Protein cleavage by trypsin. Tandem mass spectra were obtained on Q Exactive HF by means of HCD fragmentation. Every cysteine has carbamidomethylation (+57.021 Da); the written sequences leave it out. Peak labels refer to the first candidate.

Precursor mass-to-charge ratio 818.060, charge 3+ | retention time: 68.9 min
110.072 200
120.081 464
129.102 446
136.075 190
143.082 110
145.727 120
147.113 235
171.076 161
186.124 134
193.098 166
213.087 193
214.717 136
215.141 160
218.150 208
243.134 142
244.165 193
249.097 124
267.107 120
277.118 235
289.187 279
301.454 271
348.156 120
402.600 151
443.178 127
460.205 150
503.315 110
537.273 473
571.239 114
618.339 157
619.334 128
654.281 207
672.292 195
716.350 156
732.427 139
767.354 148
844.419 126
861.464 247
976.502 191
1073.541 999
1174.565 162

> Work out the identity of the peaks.
y1 +K (147.113) | y2 +A (218.150) | y3 +A (289.187) | y5 +TI (503.315) | y7 +TQ (732.427) | y8 +E (861.464) | y9 +D (976.502) | y10 +P (1073.541) | y10^2 (537.273) | b2 +IE (243.134) | b6 (716.350) | b7 +Q (844.419) | y1-H2O (129.102) | a2 (215.141) | AA internal (143.082) | PD internal (213.087) | FE internal (277.118) | FEA internal (348.156) | TPDE internal (443.178) | ETQT internal (460.205) | PDETQ internal (571.239) | F immonium (120.081)

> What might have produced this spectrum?
IEKEESQFEASTPDETQTIAAK (high)

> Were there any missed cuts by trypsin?
Total missed: 1 (after K3).